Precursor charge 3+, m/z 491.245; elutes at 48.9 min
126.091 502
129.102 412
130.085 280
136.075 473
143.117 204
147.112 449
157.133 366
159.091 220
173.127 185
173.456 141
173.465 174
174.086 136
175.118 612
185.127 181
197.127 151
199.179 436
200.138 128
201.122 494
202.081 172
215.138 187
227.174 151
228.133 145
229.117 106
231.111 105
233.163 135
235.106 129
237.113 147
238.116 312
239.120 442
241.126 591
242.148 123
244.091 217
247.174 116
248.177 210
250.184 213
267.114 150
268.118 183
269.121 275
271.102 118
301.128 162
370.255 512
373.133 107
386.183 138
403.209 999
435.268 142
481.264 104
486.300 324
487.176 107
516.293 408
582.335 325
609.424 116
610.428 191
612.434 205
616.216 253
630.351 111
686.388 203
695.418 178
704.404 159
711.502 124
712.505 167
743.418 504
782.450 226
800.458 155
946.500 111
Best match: NEDQEIGGIIPMR
P(correct): 99%
Modifications: none | Monoisotopic mass: 1470.7137 Da | Share of listed intensity explained: 22% | Cleavages seen: 7 of 12 | Stretches of unproven order: N1-E2, D3-Q4, G7-I9, P11-M12
Peak labels: 175.118 [y1] | 228.133 [int IGG] | 244.091 [b2] | 373.133 [int EDQ] | 386.183 [y3-NH3] | 403.209 [y3] | 487.176 [b4] | 516.293 [y4] | 616.216 [b5] | 743.418 [y7]

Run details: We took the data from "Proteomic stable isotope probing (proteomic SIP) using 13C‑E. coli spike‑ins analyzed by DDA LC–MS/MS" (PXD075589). Recorded for this sample: organism: mouse gut microbiome with Escherichia coli spike-in; material: feces peptides spiked with E. coli peptides; treatment: 13C-labeled E. coli peptide spike-in; dose: 50 atom% 13C. The digesting enzyme was trypsin. Note that the data were acquired on Orbitrap Fusion with HCD fragmentation.